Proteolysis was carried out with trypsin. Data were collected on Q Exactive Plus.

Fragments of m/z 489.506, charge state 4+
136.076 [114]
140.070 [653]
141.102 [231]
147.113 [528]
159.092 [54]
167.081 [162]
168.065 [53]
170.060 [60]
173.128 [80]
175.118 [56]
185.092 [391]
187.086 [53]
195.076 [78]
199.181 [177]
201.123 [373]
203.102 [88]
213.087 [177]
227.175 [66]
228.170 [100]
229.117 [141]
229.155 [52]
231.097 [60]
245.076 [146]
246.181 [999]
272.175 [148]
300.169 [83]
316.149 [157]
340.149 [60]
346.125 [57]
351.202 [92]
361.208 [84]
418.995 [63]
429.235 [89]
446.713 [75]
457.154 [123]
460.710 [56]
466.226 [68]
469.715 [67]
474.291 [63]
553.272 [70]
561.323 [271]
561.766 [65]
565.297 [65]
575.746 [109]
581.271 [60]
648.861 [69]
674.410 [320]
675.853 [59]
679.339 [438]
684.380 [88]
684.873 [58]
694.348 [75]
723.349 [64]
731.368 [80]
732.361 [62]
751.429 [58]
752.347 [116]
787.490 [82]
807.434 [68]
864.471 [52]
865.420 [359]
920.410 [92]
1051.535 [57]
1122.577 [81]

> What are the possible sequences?
1. ETEDIAKEDHLLSIDVK (confident)

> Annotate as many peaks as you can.
147.113 (y1) | 203.102 (a2) | 213.087 (b2-H2O) | 228.170 (y2-H2O) | 229.155 (y2-NH3) | 231.097 (b2) | 246.181 (y2) | 316.149 (internal-SID) | 346.125 (internal-TED) | 361.208 (y3) | 429.235 (internal-LSID) | 457.154 (b4-H2O) | 474.291 (y4) | 561.323 (y5) | 648.861 (y11++) | 674.410 (y6) | 684.380 (y12++) | 787.490 (y7)
Likely interfering peptide: IWNVDGFK/2 at m/z 489.76, with 300.169 (b2) | 351.202 (y3) | 466.226 (y4) | 565.297 (y5) | 679.339 (y6) | 865.420 (y7)